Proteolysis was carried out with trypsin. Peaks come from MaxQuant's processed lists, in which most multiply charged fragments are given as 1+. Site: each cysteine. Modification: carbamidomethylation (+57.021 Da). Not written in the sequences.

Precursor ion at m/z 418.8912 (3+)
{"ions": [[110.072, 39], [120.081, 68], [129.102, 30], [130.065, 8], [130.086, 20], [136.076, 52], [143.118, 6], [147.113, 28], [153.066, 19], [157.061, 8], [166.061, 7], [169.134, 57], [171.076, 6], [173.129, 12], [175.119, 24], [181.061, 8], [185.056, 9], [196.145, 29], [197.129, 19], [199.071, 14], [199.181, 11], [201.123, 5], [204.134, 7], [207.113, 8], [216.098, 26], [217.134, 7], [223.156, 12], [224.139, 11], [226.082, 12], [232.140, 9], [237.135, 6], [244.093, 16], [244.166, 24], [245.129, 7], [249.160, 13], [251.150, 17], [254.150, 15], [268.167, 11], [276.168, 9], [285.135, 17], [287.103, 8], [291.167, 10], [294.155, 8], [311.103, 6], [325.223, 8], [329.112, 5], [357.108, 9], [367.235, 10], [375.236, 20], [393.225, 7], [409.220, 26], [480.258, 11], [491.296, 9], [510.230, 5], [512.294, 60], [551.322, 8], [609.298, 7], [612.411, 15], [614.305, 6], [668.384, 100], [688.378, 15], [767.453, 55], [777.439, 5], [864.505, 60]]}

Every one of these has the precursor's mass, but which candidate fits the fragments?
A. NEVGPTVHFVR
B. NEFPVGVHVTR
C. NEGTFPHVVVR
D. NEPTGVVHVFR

Chosen: B (NEFPVGVHVTR).

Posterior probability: 99%
Marked peaks: y6 (668.384); imm(F) (120.081); y8 (864.505); y4 (512.294); internal PV-CO (169.134); y7 (767.453); imm(H) (110.072); a2 (216.098); y1 (175.119); y3 (375.236); internal PV (197.129); b2 (244.093); internal PVG (254.150); b2-H2O (226.082); internal VT-CO (173.129); y2 (276.168); internal GVH (294.155); internal FP-CO (217.134); internal FP (245.129); internal VGVH (393.225); internal VH (237.135); internal VT (201.123)